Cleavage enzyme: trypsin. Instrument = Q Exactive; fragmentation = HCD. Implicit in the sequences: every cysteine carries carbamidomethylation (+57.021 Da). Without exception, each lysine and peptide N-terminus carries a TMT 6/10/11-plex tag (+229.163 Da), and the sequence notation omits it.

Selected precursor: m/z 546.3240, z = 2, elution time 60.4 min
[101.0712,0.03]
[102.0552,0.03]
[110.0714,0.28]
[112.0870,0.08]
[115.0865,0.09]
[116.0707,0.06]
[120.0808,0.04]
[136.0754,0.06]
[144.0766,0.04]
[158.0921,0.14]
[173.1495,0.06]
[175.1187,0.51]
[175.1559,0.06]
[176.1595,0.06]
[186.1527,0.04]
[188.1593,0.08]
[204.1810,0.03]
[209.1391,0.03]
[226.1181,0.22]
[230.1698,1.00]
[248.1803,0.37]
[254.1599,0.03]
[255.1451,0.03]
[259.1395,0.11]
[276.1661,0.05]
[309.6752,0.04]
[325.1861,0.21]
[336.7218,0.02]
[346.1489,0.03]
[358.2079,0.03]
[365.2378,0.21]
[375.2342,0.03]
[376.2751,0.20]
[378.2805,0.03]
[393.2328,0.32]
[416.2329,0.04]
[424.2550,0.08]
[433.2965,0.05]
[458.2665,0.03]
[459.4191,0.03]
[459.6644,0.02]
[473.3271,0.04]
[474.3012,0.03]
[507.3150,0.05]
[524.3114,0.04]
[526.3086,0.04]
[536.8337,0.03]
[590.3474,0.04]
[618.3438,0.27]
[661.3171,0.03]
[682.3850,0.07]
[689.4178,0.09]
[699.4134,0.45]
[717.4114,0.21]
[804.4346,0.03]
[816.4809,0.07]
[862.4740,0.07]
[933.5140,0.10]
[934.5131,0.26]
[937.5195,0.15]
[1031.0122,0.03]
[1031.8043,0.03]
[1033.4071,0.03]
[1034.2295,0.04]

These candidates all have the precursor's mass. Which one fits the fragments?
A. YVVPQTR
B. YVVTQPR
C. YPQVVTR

C, peptide YPQVVTR. Count the b and y ions that match: 5 for A, 3 for B and 9 for C.

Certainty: 99%
Annotated peaks: 101.0712 = immonium Q; 112.0870 = immonium R-NH3; 136.0754 = immonium Y; 158.0921 = y1-NH3; 175.1187 = y1; 230.1698 = whole tag; 259.1395 = y2-NH3; 276.1661 = y2; 325.1861 = internal-PQV; 358.2079 = y3-NH3; 365.2378 = a1; 375.2342 = y3; 393.2328 = b1; 424.2550 = internal-PQVV; 474.3012 = y4; 590.3474 = a3; 618.3438 = b3; 682.3850 = y6-NH3; 689.4178 = a4; 699.4134 = y6; 717.4114 = b4; 816.4809 = b5